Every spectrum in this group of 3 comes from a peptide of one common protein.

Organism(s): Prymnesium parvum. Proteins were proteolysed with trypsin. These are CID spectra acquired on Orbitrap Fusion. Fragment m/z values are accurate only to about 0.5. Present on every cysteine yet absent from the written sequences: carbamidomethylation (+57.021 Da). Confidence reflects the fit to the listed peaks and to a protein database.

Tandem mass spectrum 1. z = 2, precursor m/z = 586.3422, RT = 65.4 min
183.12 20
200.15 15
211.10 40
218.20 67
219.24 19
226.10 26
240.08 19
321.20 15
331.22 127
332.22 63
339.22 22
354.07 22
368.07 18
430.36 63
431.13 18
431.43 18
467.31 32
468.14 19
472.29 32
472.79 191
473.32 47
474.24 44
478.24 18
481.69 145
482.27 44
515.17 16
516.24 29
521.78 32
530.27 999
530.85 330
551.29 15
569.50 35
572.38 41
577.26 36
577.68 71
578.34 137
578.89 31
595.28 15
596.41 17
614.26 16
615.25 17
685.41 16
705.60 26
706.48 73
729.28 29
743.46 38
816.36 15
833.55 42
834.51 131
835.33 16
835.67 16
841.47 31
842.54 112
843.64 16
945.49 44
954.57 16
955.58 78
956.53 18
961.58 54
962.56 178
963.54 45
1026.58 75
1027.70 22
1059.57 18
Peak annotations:
211.10	b2
218.20	y2
331.22	y3
339.22	b3
430.36	y4
467.31	b4
481.69	y8++
530.27	y9++
578.34	b5-NH3
705.60	y6
833.55	y7
841.47	b7
954.57	b8
961.58	y8
Sequence: LPQQQFVLAK, 0.99

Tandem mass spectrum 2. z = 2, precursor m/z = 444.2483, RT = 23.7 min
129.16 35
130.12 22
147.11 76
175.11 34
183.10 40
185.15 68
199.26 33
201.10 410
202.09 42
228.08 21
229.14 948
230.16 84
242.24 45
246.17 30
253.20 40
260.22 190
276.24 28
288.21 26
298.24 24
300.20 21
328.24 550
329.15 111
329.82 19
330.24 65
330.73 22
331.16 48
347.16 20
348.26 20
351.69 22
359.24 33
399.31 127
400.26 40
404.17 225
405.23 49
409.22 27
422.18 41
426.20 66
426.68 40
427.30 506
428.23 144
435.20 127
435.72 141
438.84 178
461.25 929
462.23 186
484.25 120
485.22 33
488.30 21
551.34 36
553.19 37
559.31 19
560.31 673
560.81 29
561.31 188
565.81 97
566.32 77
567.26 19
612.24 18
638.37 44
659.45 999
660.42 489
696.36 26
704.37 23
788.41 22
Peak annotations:
175.11	y1
201.10	a2
229.14	b2
276.24	y2
300.20	a3
328.24	b3
347.16	y3
399.31	a4
404.17	y4
405.23	y4 M+1
409.22	b4-H2O
427.30	b4
428.23	b4 M+1
435.20	parent-H2O++
461.25	y5
462.23	y5 M+1
484.25	b5
485.22	b5 M+1
560.31	y6
659.45	y7
660.42	y7 M+1
788.41	y8
Sequence: VEVVGGATR, 0.99

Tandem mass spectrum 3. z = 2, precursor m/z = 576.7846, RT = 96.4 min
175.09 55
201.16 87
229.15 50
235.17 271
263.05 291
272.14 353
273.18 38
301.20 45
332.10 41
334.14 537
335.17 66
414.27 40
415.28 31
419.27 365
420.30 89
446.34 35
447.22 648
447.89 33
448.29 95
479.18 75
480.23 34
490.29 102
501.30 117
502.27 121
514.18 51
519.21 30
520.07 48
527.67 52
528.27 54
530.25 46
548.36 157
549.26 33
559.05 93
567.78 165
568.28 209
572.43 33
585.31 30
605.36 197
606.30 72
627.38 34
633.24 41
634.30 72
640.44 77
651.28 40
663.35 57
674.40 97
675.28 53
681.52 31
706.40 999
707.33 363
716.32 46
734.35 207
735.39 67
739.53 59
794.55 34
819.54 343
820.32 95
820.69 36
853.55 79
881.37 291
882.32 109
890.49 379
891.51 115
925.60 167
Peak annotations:
175.09	y1
235.17	a2
263.05	b2
272.14	y2
334.14	b3
419.27	y3
420.30	y3 M+1
447.22	b4
490.29	y4
530.25	b5-H2O
548.36	b5
549.26	b5 M+1
567.78	parent-H2O++
605.36	y5
606.30	y5 M+1
663.35	b6
706.40	y6
707.33	y6 M+1
716.32	b7-H2O
734.35	b7
735.39	b7 M+1
819.54	y7
881.37	b8
882.32	b8 M+1
890.49	y8
891.51	y8 M+1
Sequence: DFAITDAFPR, 0.99

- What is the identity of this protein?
  Uncharacterized protein (AB1Y20_016997, A0AB34I833).

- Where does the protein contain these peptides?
  LPQQQFVLAK (94-103), VEVVGGATR (381-389), DFAITDAFPR (435-444).

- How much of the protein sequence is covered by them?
  29 of 872 residues covered (3%).